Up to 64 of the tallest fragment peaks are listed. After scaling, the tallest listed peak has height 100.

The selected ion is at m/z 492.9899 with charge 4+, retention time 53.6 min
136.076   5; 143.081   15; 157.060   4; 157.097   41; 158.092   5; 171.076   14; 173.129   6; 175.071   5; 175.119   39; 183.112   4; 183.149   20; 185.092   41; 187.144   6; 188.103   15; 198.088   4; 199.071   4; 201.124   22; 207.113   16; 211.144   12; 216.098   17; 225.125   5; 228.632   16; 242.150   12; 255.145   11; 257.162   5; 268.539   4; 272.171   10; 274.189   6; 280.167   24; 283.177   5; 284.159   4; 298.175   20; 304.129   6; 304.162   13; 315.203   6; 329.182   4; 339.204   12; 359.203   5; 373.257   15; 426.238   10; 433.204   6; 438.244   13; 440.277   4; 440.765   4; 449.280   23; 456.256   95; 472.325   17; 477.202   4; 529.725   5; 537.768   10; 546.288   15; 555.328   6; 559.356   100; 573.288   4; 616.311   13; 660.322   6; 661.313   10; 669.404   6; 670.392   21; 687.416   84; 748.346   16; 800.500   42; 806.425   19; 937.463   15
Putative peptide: NTLSSFSSAHMGGHVPSPR - 0.99
PTMs: none
Precursor error: +1.7 ppm
Share of listed intensity explained: 31%
Backbone bonds with an ion: 12 of 18
Residues the ladder does not order: N1-T2, S4-F6, G12-H14
Ion assignments:
y4 456.26
y1 175.12
y8 806.43
b2 216.10
b15-H2O++ 748.35
y4++ 228.63
y9 937.46
a2 188.10
y4-H2O 438.24
y2-NH3 255.15
y10++ 537.77
y2 272.17
y13++ 660.32
y5 555.33
y1-NH3 158.09
y3 359.20
b2-NH3 199.07
int(VPS) 284.16
b2-H2O 198.09
y11++ 573.29
b3 329.18
Probable second peptide in the scan: SPLQSVVVR (2+, m/z 492.80): b2 185.09, y2 274.19, b3 298.18, y3 373.26, b4 426.24, y4 472.33, y5 559.36, y6 687.42, y7 800.50

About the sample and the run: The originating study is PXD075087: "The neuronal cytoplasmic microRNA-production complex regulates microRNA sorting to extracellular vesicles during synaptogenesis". Biological source: Rattus norvegicus. Proteins were digested with trypsin. Analysis was carried out on Q Exactive Plus.